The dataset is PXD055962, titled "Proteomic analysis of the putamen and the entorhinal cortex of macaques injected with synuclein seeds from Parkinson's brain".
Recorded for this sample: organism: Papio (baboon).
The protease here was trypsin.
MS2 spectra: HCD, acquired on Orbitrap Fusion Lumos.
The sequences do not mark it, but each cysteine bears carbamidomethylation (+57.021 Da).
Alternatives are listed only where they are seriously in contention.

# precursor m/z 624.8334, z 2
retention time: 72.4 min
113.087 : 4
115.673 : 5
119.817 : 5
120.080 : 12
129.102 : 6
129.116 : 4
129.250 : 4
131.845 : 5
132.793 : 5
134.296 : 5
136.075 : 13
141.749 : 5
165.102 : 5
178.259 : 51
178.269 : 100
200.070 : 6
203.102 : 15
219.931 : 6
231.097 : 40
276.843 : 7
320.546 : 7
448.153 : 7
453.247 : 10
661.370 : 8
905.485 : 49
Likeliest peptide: TEIPFEFPLR
Est. probability: 90%
Modifications: none
Chemical formula: C60H89N13O16
Calculated mass: 1247.6550 Da
Error: -2.2 ppm
Cleavages seen: 3 of 9
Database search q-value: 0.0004
Order not fixed by the main ion series: T1-E2, P4-F5, E6-R10
Peak annotations: 120.08 imm. F, 203.10 a2, 231.10 b2, 453.25 y7++, 661.37 y5, 905.49 y7